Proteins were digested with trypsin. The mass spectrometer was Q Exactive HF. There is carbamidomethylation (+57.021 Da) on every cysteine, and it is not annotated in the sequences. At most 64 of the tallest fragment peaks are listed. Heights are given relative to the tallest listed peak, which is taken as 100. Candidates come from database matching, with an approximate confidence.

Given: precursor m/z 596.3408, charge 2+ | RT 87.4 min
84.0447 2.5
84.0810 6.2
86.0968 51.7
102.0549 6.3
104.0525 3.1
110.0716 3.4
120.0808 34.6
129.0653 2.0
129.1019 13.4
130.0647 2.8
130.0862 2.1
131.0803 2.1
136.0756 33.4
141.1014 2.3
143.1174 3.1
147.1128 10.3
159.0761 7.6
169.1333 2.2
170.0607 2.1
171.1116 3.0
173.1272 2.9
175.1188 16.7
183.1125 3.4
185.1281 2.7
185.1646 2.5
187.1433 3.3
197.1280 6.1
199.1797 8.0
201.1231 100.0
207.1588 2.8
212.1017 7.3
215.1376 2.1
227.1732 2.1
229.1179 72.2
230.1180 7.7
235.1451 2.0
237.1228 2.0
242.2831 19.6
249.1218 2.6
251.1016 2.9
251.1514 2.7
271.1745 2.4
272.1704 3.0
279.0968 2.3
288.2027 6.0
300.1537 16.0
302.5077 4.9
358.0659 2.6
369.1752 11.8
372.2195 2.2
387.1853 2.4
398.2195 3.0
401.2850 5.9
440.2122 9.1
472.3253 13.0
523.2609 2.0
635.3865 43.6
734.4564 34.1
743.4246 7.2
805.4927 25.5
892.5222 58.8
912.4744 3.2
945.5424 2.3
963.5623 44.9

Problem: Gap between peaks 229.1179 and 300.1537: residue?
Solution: The gap amounts to 71.0358; the matching residue is alanine (A) at residue mass 71.0371.

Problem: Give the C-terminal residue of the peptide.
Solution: Arginine [R].

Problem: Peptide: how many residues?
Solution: Number of residues: 11.

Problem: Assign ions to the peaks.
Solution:
86.10	Imm-L/I
131.08	int(AS-CO)
136.08	Imm-Y
143.12	int(AV-CO)
159.08	int(AS)
171.11	int(AV)
175.12	y1
185.13	int(LA)
199.18	int(II-CO)
201.12	a2
227.17	int(II)
229.12	b2
271.17	y2-NH3
288.20	y2
300.15	b3
369.18	b4-H2O
387.19	b4
401.29	y3
440.21	b5-H2O
472.33	y4
635.39	y5
734.46	y6
805.49	y7
892.52	y8
945.54	y9-H2O
963.56	y9

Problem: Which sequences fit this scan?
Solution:
* DLASAVYAIIR (99%)

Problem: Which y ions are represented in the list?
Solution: y1, y2, y3, y4, y5, y6, y7, y8 and y9.

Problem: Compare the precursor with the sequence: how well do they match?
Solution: Theoretical m/z 596.3402; mass error +0.9 ppm.